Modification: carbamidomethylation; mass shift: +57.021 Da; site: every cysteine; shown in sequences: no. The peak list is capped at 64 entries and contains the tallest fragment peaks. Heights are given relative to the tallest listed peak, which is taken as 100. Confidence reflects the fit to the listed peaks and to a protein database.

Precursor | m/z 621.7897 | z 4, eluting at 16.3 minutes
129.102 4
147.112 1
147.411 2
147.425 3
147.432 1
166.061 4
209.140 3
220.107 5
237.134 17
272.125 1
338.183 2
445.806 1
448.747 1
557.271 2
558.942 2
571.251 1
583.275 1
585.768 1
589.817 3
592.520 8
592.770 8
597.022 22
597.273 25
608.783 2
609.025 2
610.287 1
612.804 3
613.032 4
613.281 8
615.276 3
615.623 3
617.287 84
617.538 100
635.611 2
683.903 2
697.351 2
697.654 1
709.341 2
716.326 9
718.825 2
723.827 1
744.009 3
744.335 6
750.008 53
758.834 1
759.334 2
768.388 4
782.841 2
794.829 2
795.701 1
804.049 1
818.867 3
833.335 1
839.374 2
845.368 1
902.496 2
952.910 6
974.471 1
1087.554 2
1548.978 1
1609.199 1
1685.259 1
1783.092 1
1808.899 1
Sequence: VHTGGKPYQCNECGKAFSQTSK
Assignment confidence: 90%
Modified residues: only the fixed ones; Elemental formula: C104H162N32O35S2; Error: -1.0 ppm; Observed mass: 2483.130 Da; Residues whose order the peaks leave open: G4-K6, P7-Q9, C10-E12, C13-G14, F17-S21
Labelled peaks: y1-H2O = 129.102, y1 = 147.112, a2 = 209.140, b2 = 237.134, b3 = 338.183, y8^2 = 448.747, y10^2 = 557.271, y21^4 = 597.022, y21^4 M+1 = 597.273, p-H2O^4 = 617.287, p-NH3^4 = 617.538, y16^3 = 635.611, y6 = 697.351, y19^3 = 716.326, y20^3 = 750.008, y13^2 = 758.834, y13^2 M+1 = 759.334, y7 = 768.388, b14^2 = 794.829, y21^3 = 795.701, y16^2 = 952.910

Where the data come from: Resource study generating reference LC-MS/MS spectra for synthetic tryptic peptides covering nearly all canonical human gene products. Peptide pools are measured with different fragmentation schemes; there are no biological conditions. Precursors were fragmented using HCD. The sample consists of synthetic peptides.